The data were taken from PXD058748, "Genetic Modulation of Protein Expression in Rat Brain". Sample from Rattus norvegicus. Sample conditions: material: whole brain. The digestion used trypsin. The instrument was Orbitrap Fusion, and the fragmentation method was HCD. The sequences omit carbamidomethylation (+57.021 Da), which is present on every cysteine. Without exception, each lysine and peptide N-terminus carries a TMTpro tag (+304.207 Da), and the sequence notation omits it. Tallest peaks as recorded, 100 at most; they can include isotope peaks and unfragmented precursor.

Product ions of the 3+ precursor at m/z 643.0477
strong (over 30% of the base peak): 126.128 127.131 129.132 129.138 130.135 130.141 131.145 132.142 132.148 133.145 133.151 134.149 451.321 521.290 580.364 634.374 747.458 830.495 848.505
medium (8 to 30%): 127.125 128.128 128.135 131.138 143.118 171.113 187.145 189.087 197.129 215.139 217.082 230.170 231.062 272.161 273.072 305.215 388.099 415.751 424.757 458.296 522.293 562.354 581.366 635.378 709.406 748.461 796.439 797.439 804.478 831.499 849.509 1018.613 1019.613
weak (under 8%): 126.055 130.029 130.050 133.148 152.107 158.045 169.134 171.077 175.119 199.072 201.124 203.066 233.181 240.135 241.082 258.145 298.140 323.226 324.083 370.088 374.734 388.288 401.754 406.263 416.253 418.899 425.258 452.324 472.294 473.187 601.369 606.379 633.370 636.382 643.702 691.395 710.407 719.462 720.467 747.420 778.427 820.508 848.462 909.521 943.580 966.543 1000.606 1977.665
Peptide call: TDLLTLGLSEEK, secure
Molecular formula: C73[13C]14H149N15[15N]4O28 | Theoretical neutral mass: 1926.1171 Da | Matched intensity: 87% | Species: Rattus norvegicus
Peak labels: 451.321 y1 | 580.364 y2 | 709.406 y3 | 796.439 y4 | 909.521 y5 | 966.543 y6 | 406.263 b1 | 521.290 b2 | 634.374 b3 | 747.458 b4 | 848.505 b5 | 1018.613 b7 | 562.354 y2-H2O | 691.395 y3-H2O | 778.427 y4-H2O | 830.495 b5-H2O | 943.580 b6-H2O | 1000.606 b7-H2O | 606.379 a3 | 719.462 a4 | 820.508 a5 | 143.118 LG-CO internal | 171.113 LG internal | 187.145 LT-CO internal | 189.087 SE-CO internal | 197.129 LT-H2O internal | 199.072 SE-H2O internal | 201.124 LS internal | 215.139 LT internal | 217.082 SE internal | 240.135 GLS-H2O internal | 258.145 GLS internal | 272.161 TLG internal | 305.215 cleaved tag | 126.128 reporter ion | 127.125 reporter ion | 127.131 reporter ion | 128.128 reporter ion | 128.135 reporter ion | 129.132 reporter ion | 129.138 reporter ion | 130.135 reporter ion | 130.141 reporter ion | 131.138 reporter ion | 131.145 reporter ion | 132.142 reporter ion | 132.148 reporter ion | 133.145 reporter ion | 133.148 reporter ion | 133.151 reporter ion | 134.149 reporter ion | 452.324 y1 13C | 522.293 b2 13C | 581.366 y2 13C | 635.378 b3 13C | 636.382 b3 13C2 | 710.407 y3 13C | 720.467 a4 13C | 748.461 b4 13C | 797.439 y4 13C | 831.499 b5-H2O 13C | 849.509 b5 13C | 1019.613 b7 13C